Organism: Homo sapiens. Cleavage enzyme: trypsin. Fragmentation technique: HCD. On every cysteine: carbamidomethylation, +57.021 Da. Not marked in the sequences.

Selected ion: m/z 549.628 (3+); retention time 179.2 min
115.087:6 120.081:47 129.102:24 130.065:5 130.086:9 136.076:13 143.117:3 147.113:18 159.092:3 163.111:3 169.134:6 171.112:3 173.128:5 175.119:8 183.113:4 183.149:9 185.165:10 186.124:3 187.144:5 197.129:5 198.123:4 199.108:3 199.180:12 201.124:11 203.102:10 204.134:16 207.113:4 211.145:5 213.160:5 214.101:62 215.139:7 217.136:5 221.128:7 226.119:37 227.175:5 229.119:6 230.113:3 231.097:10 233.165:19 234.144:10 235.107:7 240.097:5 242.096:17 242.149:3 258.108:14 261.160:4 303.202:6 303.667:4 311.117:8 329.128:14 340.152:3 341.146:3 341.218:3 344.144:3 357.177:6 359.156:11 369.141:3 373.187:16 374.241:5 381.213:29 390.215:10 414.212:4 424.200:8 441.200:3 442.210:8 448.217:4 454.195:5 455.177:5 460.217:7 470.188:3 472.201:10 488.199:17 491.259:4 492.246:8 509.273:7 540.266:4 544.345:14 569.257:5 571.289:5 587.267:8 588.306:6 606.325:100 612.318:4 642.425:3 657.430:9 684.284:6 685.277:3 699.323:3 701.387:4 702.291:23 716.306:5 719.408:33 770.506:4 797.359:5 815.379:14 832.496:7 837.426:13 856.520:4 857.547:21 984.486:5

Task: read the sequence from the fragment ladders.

Precursor m/z = 549.628, charge = 3+, neutral mass = 1645.862 Da.

The y-ion series, read from the C-terminus, with a start of 19.018 (water plus a proton):
y1 147.113: +128.095 = K
y2 234.144: +87.031 = S
y3 381.213: +147.069 = F
y4 509.273: +128.060 = Q
y5 606.325: +97.052 = P
y6 719.408: +113.083 = L/I
y7 832.496: +113.088 = L/I
MH+ exceeds the last y ion by 814.37, corresponding to an unassigned stretch

b ladder, read from the N-terminal end, beginning with a proton (1.007):
b2 231.097: +230.090 = a gap that may be E + T, or M + V (this step gives no order)
b3 359.156: +128.059 = Q
b4 488.199: +129.043 = E
b5 587.267: +99.068 = V
b6 702.291: +115.024 = D
b7 815.379: +113.088 = L/I

Partial sequence: [230.090 Da]QEVDLLLPQFSK. Any L could be I.

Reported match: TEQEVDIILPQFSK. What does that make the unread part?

TE weighs 230.090, for the gap of 230.090.
Total: 1645.856 Da calculated, 1645.862 Da from the precursor.

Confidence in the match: confident, 99%
Annotation:
- y1 +K, 147.113
- y2 +S, 234.144
- y3 +F, 381.213
- y4 +Q, 509.273
- y5 +P, 606.325
- y5^2, 303.667
- y6 +L, 719.408
- y7 +I, 832.496
- b2 +TE, 231.097
- b3 +Q, 359.156
- b4 +E, 488.199
- b5 +V, 587.267
- b6 +D, 702.291
- b7 +I, 815.379
- y1-H2O, 129.102
- y1-NH3, 130.086
- y4-H2O, 491.259
- y4-NH3, 492.246
- b3-H2O, 341.146
- b4-H2O, 470.188
- b5-H2O, 569.257
- b6-H2O, 684.284
- a2, 203.102
- internal LP-CO, 183.149
- internal PQ-CO, 198.123
- internal II-CO, 199.180
- internal EV-CO, 201.124
- internal FS-CO, 207.113
- internal LP, 211.145
- internal PQ, 226.119
- internal II, 227.175
- internal EV, 229.119
- internal EQ-CO, 230.113
- internal FS, 235.107
- internal EQ-H2O, 240.097
- internal EQ, 258.108
- internal EVD, 344.144
- internal QEV, 357.177
- internal PQF, 373.187
- internal PQFS, 460.217
- internal QEVD, 472.201
- F immonium, 120.081